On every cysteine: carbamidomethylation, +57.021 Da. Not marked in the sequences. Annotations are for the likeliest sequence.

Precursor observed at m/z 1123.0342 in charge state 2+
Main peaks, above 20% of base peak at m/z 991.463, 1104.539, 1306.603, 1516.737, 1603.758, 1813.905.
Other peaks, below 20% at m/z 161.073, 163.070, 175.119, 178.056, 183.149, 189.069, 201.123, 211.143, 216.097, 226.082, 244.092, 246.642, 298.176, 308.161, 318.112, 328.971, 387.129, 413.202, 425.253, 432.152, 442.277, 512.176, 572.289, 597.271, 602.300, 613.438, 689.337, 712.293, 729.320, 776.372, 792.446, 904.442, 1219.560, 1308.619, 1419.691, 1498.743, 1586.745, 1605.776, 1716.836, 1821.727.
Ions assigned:
  175.119 y1 +R
  442.277 y4 +PAV
  602.300 y5 +C
  689.337 y6 +S
  776.372 y7 +S
  904.442 y8 +Q
  991.463 y9 +S
  1104.539 y10 +L
  1219.560 y11 +D
  1306.603 y12 +S
  1419.691 y13 +I
  1516.737 y14 +P
  1603.758 y15 +S
  1716.836 y16 +I
  1813.905 y17 +P
  189.069 b2 +GM
  318.112 b3 +E
  432.152 b4 +N
  729.320 b7 +PIS
  425.253 y4-NH3
  1498.743 y14-H2O
  1586.745 y15-NH3
  512.176 b5-NH3
  712.293 b7-NH3
  161.073 a2
  183.149 int(PI-CO)
  201.123 int(IS)
  211.143 int(PI)
  216.097 int(SQ)
  226.082 int(EN-H2O)
  244.092 int(EN)
  298.176 int(PIS)
  413.202 int(PISD)
Call: GMENPISPISDLSQSSCPAVR
ID confidence: 0.99
Runners-up: none close
Monoisotopic mass: 2244.0515 Da; Precursor mass error: +1.1 ppm; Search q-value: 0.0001; Order not shown by the fragments: G1-M2, P18-V20

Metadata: Protease for the digest: trypsin. MS/MS acquired on Orbitrap Fusion Lumos.